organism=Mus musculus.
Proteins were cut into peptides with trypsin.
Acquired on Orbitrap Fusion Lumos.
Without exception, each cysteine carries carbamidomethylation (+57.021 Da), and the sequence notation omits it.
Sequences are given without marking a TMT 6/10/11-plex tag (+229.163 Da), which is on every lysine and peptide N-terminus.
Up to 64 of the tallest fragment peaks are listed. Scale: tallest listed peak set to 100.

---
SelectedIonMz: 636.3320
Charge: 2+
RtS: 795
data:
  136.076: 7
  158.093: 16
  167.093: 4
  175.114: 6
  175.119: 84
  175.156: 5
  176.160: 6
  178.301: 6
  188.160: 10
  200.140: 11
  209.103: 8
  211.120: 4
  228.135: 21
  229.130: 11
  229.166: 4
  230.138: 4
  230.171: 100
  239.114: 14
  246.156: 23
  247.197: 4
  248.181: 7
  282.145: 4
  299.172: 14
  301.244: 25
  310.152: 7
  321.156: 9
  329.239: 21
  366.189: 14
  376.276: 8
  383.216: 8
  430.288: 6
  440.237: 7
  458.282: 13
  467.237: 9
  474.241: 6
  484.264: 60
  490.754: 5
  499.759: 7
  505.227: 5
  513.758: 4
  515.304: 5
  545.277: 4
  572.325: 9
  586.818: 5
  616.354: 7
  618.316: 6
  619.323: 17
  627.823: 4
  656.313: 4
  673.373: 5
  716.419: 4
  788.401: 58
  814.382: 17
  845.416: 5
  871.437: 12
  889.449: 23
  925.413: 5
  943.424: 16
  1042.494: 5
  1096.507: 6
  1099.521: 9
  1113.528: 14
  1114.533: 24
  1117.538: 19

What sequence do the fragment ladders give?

From precursor m/z 636.3320 and charge 2+, the neutral mass comes to 1270.649 Da.

y-ion ladder, read starting at the C-terminus, from H2O plus a proton (19.018):
y1 175.119: +156.101 = R
y2 246.156: +71.037 = A
y3 383.216: +137.060 = H
y4 484.264: +101.048 = T
y6 656.313: +172.049 = possibly D + G (order not shown)
y8 814.382: +158.069 = possibly A + S, or G + T (order not shown)
y9 943.424: +129.042 = E
Remaining mass between the last y ion and MH+: 328.23 = V with the terminal +229.16

The b ladder begins at 1.007 (a proton) and is read from the N-terminus:
b1 329.239: +328.232 = V with the terminal +229.16
b2 458.282: +129.043 = E
b3 515.304: +57.022 = G
b4 616.354: +101.050 = T
b5 673.373: +57.019 = G
b6 788.401: +115.028 = D
b7 889.449: +101.048 = T
MH+ - H2O - last b ion: 364.20 = a gap of unknown composition

Calculated mass 1270.647 Da; matched peptide VEGTGDTHAR.

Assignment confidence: 0.99
What each peak is: y1-NH3 (158.093) | y1 (175.119) | internal-HA (209.103) | internal-TH-CO (211.120) | y2-NH3 (229.130) | tag ion (230.171) | internal-TH (239.114) | y2 (246.156) | a1 (301.244) | internal-THA (310.152) | b1 (329.239) | y3-NH3 (366.189) | y3 (383.216) | a2 (430.288) | b2 (458.282) | y4-NH3 (467.237) | y4 (484.264) | b8^2 (513.758) | b3 (515.304) | b4 (616.354) | precursor-NH3^2 (627.823) | y6 (656.313) | b5 (673.373) | b6 (788.401) | y8 (814.382) | b7-H2O (871.437) | b7 (889.449) | y9-H2O (925.413) | y9 (943.424)